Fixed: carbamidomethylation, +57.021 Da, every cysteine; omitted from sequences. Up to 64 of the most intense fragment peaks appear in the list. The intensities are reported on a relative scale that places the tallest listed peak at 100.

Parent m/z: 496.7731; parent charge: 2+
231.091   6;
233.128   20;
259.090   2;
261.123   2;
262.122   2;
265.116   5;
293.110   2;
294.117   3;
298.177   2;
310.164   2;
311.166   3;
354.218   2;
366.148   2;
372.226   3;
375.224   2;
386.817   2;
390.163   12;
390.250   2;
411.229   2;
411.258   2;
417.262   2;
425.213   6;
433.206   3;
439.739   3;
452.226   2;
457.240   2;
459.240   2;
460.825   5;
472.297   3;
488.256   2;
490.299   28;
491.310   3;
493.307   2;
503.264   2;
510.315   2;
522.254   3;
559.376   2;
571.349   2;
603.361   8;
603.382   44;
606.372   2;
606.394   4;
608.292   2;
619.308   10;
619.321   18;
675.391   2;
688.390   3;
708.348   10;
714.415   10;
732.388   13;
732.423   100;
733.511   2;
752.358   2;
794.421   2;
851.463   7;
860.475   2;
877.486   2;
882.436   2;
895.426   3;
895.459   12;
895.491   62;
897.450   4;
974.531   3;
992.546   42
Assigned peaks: 732.423 = y6; 895.491 = y7; 603.382 = y5; 992.546 = precursor; 490.299 = y4; 233.128 = a2; 390.163 = b3; 714.415 = y6-H2O; 372.226 = y3-NH3; 439.739 = y7-NH3++; 877.486 = y7-H2O; 261.123 = b2; 488.256 = precursor-NH3++
Rank 1: PYEITTLR
ID confidence: 0.98
Molecular formula: C45H73N11O14 | Share of listed intensity explained: 63% | Bonds covered: 4 of 7 | Protein match: Poly(A) polymerase/tRNA-nucleotidyltransferase (CCNA_00413, A0A0H3C6S6) | Taxon: Caulobacter vibrioides | Observed mass: 991.532 Da

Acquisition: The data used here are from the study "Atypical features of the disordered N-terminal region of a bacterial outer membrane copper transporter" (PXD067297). This sample is of Caulobacter vibrioides NA1000 origin. Sample details: strain: NA1000; medium: PYE. Proteins were subjected to digestion with trypsin. Instrument: timsTOF Pro.